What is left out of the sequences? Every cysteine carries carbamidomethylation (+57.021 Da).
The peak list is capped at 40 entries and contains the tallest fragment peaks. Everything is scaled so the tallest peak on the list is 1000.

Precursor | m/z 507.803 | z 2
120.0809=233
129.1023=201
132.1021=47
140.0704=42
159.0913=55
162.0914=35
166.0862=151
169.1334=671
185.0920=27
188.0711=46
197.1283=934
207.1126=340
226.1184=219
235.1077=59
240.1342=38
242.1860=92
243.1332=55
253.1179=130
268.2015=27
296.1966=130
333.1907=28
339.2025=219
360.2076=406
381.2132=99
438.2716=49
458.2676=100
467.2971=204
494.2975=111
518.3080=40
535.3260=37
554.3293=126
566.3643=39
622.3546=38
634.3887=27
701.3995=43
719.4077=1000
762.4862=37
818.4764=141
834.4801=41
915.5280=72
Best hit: VPVPQLKSF
Probability: 0.99
Modified residues: none
Formula: C49H79N11O12
Calculated monoisotopic mass: 1013.5910 Da
Bonds covered: 8 of 8
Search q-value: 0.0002
Protein match: Small ribosomal subunit protein eS7 (RPS7, P62081)
Location: 64-72
Taxon: Homo sapiens
Observed mass: 1013.591 Da
Order not shown by the fragments: none
Peak identities:
mz,ion
166.0862,y1
253.1179,y2
381.2132,y3
494.2975,y4
622.3546,y5
719.4077,y6
360.2076,y6++
818.4764,y7
915.5280,y8
458.2676,y8++
197.1283,b2
296.1966,b3
634.3887,b6
762.4862,b7
235.1077,y2-H2O
701.3995,y6-H2O
169.1334,a2
268.2015,a3
226.1184,int PQ
242.1860,int LK
339.2025,int PQL
438.2716,int VPQL
467.2971,int PQLK
535.3260,int PVPQL
554.3293,int PQLKS
120.0809,immonium F

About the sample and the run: The analysed material came from Homo sapiens. The sample: strain: HEK 293T; extract: chymotrypsin digest. The peptides come from proteins digested with chymotrypsin. Instrument and fragmentation method: Q Exactive, HCD.